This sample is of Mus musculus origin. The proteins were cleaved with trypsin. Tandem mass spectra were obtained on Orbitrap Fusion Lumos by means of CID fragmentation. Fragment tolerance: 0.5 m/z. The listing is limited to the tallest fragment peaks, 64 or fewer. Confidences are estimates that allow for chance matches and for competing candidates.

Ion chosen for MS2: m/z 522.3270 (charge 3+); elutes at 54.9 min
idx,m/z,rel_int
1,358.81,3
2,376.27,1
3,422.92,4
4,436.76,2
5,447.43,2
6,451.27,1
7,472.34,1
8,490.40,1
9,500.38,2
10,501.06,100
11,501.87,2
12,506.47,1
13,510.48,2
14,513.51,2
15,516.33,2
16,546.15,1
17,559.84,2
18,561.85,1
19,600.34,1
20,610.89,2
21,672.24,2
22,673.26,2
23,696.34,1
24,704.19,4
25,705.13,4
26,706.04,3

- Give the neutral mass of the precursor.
  (m/z − 1.00728) × 3 = 1563.959 Da.

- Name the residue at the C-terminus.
  Lysine, i.e. K.

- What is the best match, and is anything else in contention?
  (tmt)-K(tmt)EGVM(ox)VAK(tmt), very likely

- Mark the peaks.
  b2 2+	358.81
b4 2+	436.76
b5 2+	510.48
b5-H2O 2+	501.06